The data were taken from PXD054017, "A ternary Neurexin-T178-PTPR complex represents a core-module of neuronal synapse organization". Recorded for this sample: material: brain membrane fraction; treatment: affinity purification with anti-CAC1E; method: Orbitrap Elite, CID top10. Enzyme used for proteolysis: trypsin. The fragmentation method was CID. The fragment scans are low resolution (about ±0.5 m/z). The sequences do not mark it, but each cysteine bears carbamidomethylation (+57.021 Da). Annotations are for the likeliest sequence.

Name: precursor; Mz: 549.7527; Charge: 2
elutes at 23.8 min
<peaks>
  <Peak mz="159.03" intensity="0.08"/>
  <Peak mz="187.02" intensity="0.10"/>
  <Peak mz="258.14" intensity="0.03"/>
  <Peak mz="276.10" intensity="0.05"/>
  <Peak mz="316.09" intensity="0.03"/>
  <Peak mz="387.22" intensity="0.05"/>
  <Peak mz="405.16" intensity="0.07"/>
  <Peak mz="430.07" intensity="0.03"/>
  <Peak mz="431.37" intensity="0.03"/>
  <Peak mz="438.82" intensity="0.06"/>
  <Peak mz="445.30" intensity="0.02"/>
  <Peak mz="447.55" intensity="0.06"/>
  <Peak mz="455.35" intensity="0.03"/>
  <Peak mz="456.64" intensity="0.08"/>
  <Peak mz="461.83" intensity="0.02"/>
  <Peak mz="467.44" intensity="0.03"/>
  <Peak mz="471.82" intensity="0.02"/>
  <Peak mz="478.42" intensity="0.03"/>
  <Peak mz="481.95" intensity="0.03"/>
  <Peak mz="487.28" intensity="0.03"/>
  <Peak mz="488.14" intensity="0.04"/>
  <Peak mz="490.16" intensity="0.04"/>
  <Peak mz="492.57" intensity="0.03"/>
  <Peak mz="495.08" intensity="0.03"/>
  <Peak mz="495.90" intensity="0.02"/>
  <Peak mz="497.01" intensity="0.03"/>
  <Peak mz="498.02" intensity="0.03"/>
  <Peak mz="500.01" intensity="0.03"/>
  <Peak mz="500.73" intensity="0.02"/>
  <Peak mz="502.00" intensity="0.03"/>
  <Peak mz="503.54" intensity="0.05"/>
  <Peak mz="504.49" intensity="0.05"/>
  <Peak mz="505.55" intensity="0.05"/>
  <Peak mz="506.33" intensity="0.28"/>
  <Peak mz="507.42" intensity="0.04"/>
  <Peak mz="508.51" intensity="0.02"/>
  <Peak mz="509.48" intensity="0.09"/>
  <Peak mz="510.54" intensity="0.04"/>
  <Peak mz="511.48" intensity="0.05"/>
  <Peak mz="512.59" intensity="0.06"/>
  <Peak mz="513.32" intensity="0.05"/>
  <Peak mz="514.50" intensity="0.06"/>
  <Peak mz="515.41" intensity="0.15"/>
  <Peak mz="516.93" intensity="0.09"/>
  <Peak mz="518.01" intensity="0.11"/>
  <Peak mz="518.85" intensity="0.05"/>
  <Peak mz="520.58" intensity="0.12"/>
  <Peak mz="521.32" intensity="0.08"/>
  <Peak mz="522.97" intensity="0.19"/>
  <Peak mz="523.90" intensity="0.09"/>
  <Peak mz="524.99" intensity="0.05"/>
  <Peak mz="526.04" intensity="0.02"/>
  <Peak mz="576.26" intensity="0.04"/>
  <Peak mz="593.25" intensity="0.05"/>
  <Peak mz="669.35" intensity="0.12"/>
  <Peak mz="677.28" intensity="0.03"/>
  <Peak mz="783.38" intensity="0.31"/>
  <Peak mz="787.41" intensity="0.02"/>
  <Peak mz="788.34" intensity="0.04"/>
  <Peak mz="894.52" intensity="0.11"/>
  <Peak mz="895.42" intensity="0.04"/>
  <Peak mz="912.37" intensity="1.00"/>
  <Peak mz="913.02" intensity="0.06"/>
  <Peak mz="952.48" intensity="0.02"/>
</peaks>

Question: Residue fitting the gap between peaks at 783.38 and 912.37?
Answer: Spacing 128.99 -> glutamate (E), residue mass 129.04.

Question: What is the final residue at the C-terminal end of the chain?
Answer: K, lysine.

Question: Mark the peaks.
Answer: 276.10 y2 +EK, 405.16 y3 +E, 669.35 y5 +YT, 783.38 y6 +N, 912.37 y7 +E, 456.64 y7^2, 187.02 b2 +SV, 316.09 b3 +E, 593.25 b5 +NY, 952.48 b8 +TEE, 258.14 y2-H2O, 387.22 y3-H2O, 488.14 y4-H2O, 576.26 b5-NH3, 677.28 b6-NH3, 159.03 a2, 506.33 y4 or y8^2

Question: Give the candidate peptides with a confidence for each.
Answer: SVENYTEEK
P(correct): 99%

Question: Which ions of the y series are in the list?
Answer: y2, y3, y5, y6 and y7.